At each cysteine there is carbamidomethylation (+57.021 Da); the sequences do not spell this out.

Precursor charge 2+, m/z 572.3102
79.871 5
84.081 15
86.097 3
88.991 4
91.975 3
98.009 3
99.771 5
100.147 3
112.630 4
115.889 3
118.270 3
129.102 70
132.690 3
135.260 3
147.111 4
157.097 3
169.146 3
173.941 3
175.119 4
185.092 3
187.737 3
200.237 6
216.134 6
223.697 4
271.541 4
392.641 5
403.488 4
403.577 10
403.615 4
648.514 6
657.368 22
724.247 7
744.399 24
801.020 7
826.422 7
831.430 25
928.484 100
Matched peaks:
175.119	y1 +R
657.368	y6
744.399	y7 +S
831.430	y8 +S
928.484	y9 +P
216.134	b2 +SK
157.097	int. PS-CO
185.092	int. PS
84.081	imm. K-NH3
86.097	imm. L/I
Likeliest peptide: SKPSSPSNAIR (99%)
Modifications: none
Formula: C47H82N16O17
Calculated monoisotopic mass: 1142.6044 Da
Mass error: +1.3 ppm
Share of listed intensity explained: 53%
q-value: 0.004
Source protein: Titin (A0A5K4F3Y3)
Position in protein: 387-397
Taxon: Schistosoma mansoni

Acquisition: organism=Schistosoma mansoni. Conditions of this sample: material: esophageal fragment; time: adult, 45 days after mouse infection. The peptides result from digestion with trypsin.